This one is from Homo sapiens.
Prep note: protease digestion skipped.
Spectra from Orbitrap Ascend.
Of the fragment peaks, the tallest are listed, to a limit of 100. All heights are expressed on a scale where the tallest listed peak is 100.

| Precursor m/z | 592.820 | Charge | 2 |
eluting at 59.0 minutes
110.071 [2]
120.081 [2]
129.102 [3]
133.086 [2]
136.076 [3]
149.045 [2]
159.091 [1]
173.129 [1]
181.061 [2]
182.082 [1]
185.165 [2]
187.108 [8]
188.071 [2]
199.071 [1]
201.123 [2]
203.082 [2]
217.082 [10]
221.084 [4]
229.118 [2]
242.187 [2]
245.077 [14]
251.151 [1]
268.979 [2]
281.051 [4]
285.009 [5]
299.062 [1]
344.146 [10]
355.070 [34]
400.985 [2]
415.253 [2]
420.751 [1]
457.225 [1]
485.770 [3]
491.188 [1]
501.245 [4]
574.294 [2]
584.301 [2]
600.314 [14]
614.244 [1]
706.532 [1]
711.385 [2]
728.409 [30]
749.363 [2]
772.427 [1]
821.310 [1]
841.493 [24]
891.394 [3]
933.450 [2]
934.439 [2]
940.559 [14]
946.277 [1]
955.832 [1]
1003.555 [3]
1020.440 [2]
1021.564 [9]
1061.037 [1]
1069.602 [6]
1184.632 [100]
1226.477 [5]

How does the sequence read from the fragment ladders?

For the precursor at m/z 592.820 in charge state 2+, the neutral mass is 1183.625 Da.

y series (read from the C-terminus; start 19.018, water plus a proton):
y1 182.082: +163.064 = Y
y3 501.245: +319.163 = perhaps R + Y (order unknown)
y4 600.314: +99.069 = V
y5 728.409: +128.095 = K
y6 841.493: +113.084 = L/I
y7 940.559: +99.066 = V
y8 1069.602: +129.043 = E
From the end of the y ladder to the whole peptide (MH+): 115.03 = D

b series from the N-terminal end, starting value H+ (1.007):
b2 245.077: +244.070 = perhaps D + E, or M(+15.99) + P (order unknown)
b3 344.146: +99.069 = V
b4 457.225: +113.079 = L/I
b 1003.555: +546.330 = a gap of unknown composition
Subtracting water and the last b ion from MH+: 163.07 = Y

From these steps alone: DEVLKV<319.163>Y. Read L as L or I.

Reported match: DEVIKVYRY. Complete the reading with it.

319.163 Da is YR, whose residues add up to 319.164.
Its calculated mass is 1183.624 Da, and the precursor gives 1183.625.

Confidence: almost certain, 99%
Peak annotations:
mz,ion
136.076,immonium Y
182.082,y1
217.082,a2
245.077,b2
344.146,b3
457.225,b4
501.245,y3
584.301,precursor-NH3++
600.314,y4
711.385,y5-NH3
728.409,y5
841.493,y6
940.559,y7
1003.555,b8
1069.602,y8
1184.632,precursor